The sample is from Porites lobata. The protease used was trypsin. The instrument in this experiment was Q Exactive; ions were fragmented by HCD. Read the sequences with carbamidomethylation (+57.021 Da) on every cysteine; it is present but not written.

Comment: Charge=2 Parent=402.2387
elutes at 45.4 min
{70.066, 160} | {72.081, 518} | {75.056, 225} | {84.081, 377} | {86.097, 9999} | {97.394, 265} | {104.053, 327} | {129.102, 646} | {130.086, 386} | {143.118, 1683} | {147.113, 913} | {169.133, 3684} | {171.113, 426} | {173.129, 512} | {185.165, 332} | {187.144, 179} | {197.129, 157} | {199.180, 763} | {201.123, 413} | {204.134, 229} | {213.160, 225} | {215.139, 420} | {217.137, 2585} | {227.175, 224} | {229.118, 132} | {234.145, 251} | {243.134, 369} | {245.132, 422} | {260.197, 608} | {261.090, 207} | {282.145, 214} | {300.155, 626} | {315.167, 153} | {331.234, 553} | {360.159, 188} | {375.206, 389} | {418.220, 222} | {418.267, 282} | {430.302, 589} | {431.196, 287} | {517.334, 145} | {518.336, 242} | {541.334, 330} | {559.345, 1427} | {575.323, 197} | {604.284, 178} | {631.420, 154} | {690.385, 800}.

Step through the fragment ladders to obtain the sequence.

The precursor at m/z 402.2387, charge 2+, has a neutral mass of 802.463 Da.

y series read C-terminus first; origin at water plus a proton (19.018):
y1 147.113: +128.095 = K
y2 260.197: +113.084 = L/I
y3 331.234: +71.037 = A
y4 430.302: +99.068 = V
y5 559.345: +129.043 = E
y6 690.385: +131.040 = M
From the end of the y ladder to the whole peptide (MH+): 113.09 = L/I

The peptide that matches is LMEVALK, with a calculated mass of 802.462 Da. The ladders do not distinguish L from I.

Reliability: 99%
Matched peaks: 72.081 [Imm-V], 84.081 [Imm-K-17], 86.097 [Imm-L/I], 104.053 [Imm-M], 129.102 [y1-18], 130.086 [y1-17], 143.118 [int. VA-28], 147.113 [y1], 171.113 [int. VA], 201.123 [int. EV-28], 217.137 [a2], 229.118 [int. EV], 245.132 [b2], 260.197 [y2], 261.090 [int. ME], 282.145 [int. EVA-18], 300.155 [int. EVA], 331.234 [y3], 360.159 [int. MEV], 430.302 [y4], 431.196 [int. MEVA], 541.334 [y5-18], 559.345 [y5], 690.385 [y6]